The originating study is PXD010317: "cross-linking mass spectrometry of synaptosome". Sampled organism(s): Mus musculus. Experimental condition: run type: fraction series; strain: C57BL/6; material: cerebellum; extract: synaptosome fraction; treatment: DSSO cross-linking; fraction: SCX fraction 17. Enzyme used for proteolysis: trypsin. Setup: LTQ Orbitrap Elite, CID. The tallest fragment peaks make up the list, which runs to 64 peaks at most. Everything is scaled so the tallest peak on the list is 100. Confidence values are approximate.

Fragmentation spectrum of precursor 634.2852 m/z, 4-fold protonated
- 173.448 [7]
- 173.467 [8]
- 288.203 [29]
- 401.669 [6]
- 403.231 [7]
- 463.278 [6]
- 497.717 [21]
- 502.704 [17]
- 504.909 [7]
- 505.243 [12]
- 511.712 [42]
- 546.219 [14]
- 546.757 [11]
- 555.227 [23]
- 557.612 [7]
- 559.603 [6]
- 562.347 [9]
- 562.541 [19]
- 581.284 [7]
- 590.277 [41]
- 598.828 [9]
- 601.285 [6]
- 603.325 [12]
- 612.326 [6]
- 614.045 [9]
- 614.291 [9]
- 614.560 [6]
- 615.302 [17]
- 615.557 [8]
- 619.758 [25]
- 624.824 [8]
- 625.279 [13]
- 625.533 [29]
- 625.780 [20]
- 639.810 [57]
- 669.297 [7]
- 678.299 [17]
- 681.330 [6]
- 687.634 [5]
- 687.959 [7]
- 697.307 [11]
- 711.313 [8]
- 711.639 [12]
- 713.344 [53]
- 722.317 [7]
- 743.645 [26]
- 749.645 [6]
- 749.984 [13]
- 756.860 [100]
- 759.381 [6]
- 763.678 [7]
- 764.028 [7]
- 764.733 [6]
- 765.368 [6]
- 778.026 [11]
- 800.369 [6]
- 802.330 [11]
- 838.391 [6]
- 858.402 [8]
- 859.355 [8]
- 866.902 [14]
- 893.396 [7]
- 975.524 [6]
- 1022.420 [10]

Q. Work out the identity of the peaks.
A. {"y2 +IR": 288.203, "y3 +D": 403.231, "y9²⁺": 546.757, "y10²⁺ +S": 590.277, "y11²⁺ +V": 639.810, "y12²⁺ +F": 713.344, "y13²⁺ +S": 756.860, "y13³⁺": 504.909, "y14²⁺ +Y": 838.391, "y15²⁺ +G": 866.902, "y20³⁺": 778.026, "b7": 802.330, "b7²⁺": 401.669, "b8 +G": 859.355, "b9 +Y": 1022.420, "b9²⁺": 511.712, "b10²⁺ +S": 555.227, "b12²⁺ +FV": 678.299, "b18³⁺": 687.634, "b19³⁺ +A": 711.313, "b20³⁺ +D": 749.645, "b9-H2O²⁺": 502.704, "b10-H2O²⁺": 546.219, "b11-H2O²⁺": 619.758, "b12-H2O²⁺": 669.297, "y13³⁺+i": 505.243, "b20³⁺+i": 749.984}

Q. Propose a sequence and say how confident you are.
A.
  DSEREGQGYSFVSRGEM[Oxidation]EADIR (very strong)

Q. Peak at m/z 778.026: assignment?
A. The peak at m/z 778.026 comes from y20³⁺, that is, the last 20 residues (EREGQGYSFVSRGEMEADIR), charge 3+.

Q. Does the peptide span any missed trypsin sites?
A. 2, located after R4 and R14.

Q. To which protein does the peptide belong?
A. MAGUK p55 subfamily member 2 (Mpp2, Q9WV34), residues 391 to 412.